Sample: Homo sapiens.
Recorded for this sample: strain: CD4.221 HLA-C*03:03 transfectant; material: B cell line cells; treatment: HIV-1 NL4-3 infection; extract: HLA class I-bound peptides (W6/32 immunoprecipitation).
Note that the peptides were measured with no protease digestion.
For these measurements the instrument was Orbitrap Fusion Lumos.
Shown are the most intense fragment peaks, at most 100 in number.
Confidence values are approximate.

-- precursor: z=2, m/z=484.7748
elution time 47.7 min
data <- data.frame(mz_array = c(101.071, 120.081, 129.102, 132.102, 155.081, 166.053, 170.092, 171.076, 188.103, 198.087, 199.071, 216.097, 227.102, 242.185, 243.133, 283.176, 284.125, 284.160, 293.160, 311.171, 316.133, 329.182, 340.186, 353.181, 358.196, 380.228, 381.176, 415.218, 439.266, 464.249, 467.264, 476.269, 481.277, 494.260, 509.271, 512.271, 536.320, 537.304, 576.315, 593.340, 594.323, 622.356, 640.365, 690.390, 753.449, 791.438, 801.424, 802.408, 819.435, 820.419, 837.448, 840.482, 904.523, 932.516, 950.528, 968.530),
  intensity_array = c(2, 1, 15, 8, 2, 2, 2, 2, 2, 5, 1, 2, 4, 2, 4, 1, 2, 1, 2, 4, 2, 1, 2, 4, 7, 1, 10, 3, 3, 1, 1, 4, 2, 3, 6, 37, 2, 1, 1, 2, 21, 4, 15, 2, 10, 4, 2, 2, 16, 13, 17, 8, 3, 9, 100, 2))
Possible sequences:
  QSIKPGPEL [99%]
Formula: C43H73N11O14
Calculated mass: 967.5338 Da
Mass error: +1.2 ppm
Matched intensity: 56%
Bonds covered: 7 of 8
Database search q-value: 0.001
Protein match: MAP kinase-activating death domain protein (MADD, Q8WXG6)
Residues the ladder does not order: P7-E8
Explained peaks: a1+ 101.07, y1+ 132.10, PG internal 155.08, a2+ 188.10, b2-H2O+ 198.09, b2-NH3+ 199.07, b2+ 216.10, PE internal 227.10, IK internal 242.19, y2-H2O+ 243.13, KPG internal 283.18, GPE internal 284.13, b3-H2O+ 311.17, b3+ 329.18, y3-H2O+ 340.19, y3+ 358.20, KPGP internal 380.23, PGPE internal 381.18, y4+ 415.22, b4-H2O+ 439.27, y5-H2O+ 494.26, y5+ 512.27, b5-H2O+ 536.32, b5-NH3+ 537.30, b6-H2O+ 593.34, b6-NH3+ 594.32, y6-H2O+ 622.36, y6+ 640.37, b7-H2O+ 690.39, y7+ 753.45, b8-H2O+ 819.44, b8-NH3+ 820.42, b8+ 837.45, y8+ 840.48